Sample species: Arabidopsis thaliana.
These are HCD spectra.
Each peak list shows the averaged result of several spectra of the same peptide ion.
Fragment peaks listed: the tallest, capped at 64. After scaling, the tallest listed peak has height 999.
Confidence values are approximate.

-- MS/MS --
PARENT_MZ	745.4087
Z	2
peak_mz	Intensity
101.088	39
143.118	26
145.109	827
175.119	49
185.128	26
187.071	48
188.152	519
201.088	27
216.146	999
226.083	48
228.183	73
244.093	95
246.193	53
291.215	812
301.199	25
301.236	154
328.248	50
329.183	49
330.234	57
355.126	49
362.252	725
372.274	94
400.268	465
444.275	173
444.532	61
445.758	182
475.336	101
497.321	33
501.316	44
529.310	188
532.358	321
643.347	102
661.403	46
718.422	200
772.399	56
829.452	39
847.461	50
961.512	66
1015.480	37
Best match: [+144.1021]-ALAENEGEGIAK[+144.1021]
Match probability: 0.50
Alternatives: [+144.1021]-ALAENEGEGLAK[+144.1021] [0.50]
Fragment matches, taking the likeliest candidate:
y_1: 291.215
y_2: 362.252
y_3: 475.336
y_4: 532.358
y_5: 661.403
y_6: 718.422
y_7: 847.461
y_8: 961.512
b_1: 216.146
b_3: 400.268
b_4: 529.310
b_6: 772.399
b_9: 1015.480
y_7-H2O: 829.452
a_1: 188.152
a_2: 301.236
a_3: 372.274
a_4: 501.316
LA internal: 185.128
EG internal: 187.071
AE internal: 201.088
EN-H2O internal: 226.083
EN internal: 244.093
intact tag: 145.109